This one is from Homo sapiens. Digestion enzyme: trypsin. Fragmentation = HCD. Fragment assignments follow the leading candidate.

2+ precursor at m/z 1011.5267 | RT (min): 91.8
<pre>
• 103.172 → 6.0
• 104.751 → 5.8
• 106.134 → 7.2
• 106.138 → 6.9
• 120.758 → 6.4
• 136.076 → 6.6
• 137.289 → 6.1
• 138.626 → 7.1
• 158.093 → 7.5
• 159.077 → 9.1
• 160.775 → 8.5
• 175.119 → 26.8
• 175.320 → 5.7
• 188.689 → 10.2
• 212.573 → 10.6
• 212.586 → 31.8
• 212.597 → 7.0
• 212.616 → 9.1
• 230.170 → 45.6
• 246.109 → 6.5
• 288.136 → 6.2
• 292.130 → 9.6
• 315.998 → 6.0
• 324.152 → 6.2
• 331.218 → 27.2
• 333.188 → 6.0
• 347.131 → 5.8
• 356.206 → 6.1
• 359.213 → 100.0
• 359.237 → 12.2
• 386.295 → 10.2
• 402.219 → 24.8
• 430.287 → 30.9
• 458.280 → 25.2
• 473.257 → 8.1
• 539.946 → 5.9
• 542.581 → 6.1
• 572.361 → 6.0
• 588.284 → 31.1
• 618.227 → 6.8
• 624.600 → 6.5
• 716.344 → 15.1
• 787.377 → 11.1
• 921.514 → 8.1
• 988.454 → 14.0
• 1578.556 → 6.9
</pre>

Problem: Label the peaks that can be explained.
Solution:
- 175.12: y1
- 333.19: y3
- 921.51: y9
- 402.22: b2
- 473.26: b3
- 588.28: b4
- 716.34: b5
- 787.38: b6
- 988.45: b8
- 158.09: y1-17
- 292.13: int(SFG)
- 230.17: tag ion

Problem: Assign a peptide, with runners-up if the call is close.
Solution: (+229.16)-GDADQASNILASFGLSAR (confidence 0.99)